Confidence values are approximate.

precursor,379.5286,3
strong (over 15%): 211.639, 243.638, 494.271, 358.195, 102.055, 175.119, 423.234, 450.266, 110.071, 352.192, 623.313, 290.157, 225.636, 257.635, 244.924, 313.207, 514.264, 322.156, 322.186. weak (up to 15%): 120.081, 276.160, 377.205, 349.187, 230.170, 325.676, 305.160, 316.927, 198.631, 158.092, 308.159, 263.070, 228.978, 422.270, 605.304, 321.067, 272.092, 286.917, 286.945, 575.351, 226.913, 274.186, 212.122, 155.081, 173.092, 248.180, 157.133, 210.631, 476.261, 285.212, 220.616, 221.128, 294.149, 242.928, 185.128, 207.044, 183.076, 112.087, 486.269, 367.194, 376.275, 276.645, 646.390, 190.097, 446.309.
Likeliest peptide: (+229.16)-M(+15.99)HEATFR
Assignment confidence: very strong, 99%
Runners-up: none
Modified residues: a TMT 6/10/11-plex tag on the N-terminus and oxidation on M1
Monoisotopic mass: 1135.5647 Da
Precursor error: -0.7 ppm
Share of listed intensity explained: 49%
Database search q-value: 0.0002
Protein: Disulfide reductase (DQK91_21720, A0A6P1ZBR9)
Measured neutral mass: 1135.564 Da
Residues the ladder does not order: none
Marked peaks: y1 = 175.119, y2 = 322.186, y3 = 423.234, y3^2 = 212.122, y4 = 494.271, y5 = 623.313, b1 = 377.205, b2 = 514.264, b2^2 = 257.635, b3^2 = 322.156, y1-17 = 158.092, y2-17 = 305.160, y4-18 = 476.261, y5-18 = 605.304, b2-64 = 450.266, a2 = 486.269, p-64^3 = 358.195, E immonium = 102.055, H immonium = 110.071, R-17 immonium = 112.087, F immonium = 120.081, intact tag = 230.170

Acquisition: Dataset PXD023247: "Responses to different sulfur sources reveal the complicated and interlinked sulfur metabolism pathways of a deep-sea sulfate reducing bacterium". Sampled organism(s): Oceanidesulfovibrio marinus. Experimental condition: run type: fraction series; strain: CS1; material: cells. Protein digestion was performed with trypsin. How were the spectra acquired? On Q Exactive Plus, using HCD.